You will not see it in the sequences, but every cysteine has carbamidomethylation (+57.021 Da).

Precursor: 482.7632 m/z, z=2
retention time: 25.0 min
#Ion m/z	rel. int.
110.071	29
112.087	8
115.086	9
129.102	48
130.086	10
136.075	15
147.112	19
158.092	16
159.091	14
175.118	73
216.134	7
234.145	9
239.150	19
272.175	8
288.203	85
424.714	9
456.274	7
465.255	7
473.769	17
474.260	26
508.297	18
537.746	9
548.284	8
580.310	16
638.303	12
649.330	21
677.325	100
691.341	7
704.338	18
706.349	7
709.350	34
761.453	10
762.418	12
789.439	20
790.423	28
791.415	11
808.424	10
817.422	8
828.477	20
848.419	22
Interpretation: VREYELR (0.99)
Error: -2.0 ppm; Explained intensity: 53%; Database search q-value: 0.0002; Organism: Homo sapiens; Stretches of unproven order: V1-R2
Assigned peaks: immonium R-NH3 (112.087), immonium Y (136.075), y(1)-NH3 (158.092), y(1) (175.118), b(2)-NH3 (239.150), y(2) (288.203), y(6)-NH3++ (424.714), b(4) (548.284), y(4) (580.310), a(5) (649.330), b(5) (677.325), y(5)-H2O (691.341), y(5) (709.350), y(6)-NH3 (848.419)

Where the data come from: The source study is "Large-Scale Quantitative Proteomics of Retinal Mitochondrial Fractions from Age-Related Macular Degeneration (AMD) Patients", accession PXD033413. Source organism: Homo sapiens. Conditions of this sample: material: retinal pigment epithelium, organelle-enriched fraction; clinical group: no AMD (Minnesota Grading System stage 1). Proteins were subjected to digestion with trypsin. MS instrument: Orbitrap Fusion Lumos.